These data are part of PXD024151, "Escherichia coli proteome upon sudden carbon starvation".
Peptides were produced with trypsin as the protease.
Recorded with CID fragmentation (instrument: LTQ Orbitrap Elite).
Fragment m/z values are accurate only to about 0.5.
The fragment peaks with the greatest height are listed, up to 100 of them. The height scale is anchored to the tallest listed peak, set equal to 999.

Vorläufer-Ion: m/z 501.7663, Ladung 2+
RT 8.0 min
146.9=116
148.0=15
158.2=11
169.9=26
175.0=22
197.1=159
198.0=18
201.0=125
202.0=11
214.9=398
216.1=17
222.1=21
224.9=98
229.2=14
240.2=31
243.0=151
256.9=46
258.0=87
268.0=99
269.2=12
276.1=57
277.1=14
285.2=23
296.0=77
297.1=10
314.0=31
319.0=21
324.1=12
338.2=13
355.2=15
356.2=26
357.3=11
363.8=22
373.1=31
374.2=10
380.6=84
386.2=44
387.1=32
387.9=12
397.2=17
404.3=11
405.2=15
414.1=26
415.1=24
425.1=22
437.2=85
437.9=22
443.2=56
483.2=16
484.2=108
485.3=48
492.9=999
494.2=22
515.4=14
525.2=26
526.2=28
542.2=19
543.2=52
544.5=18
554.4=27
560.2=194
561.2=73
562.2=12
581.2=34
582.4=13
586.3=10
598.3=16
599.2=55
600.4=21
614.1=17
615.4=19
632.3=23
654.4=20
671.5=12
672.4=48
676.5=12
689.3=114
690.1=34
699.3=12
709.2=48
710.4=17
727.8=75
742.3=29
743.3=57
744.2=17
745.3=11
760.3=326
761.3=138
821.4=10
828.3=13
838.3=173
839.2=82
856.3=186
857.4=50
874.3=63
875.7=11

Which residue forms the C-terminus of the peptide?
Lysine, i.e. K.

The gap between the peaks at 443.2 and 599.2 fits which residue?
It works out to 156.0, which fits arginine (R) (residue mass 156.1).

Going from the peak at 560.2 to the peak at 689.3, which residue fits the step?
The residue matching the gap of 129.1 is glutamate (E), residue mass 129.0.

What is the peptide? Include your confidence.
1. ELAERQEK (99%)

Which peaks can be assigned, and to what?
{"146.9": "y1", "214.9": "a2", "243.0": "b2", "258.0": "y2-H2O", "276.1": "y2", "296.0": "b3-H2O", "314.0": "b3", "380.6": "y6(2+)", "386.2": "y3-H2O", "425.1": "b4-H2O", "437.2": "y7(2+)", "443.2": "b4", "492.9": "p-H2O(2+)", "543.2": "y4-NH3", "560.2": "y4", "561.2": "y4 13C", "581.2": "b5-H2O", "582.4": "b5-H2O 13C", "599.2": "b5", "600.4": "b5 13C", "689.3": "y5", "709.2": "b6-H2O", "710.4": "b6-H2O 13C", "742.3": "y6-H2O", "743.3": "y6-NH3", "744.2": "y6-NH3 13C", "760.3": "y6", "761.3": "y6 13C", "838.3": "b7-H2O", "839.2": "b7-H2O 13C", "856.3": "b7", "857.4": "b7 13C"}

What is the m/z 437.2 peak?
The peak at m/z 437.2 is the ion y7(2+), which here means the last 7 residues (LAERQEK), charge 2+.

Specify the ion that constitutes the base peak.
m/z 492.9 is due to p-H2O(2+), that is, the whole peptide after loss of water.

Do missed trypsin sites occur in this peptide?
Count: 1. Location: after R5.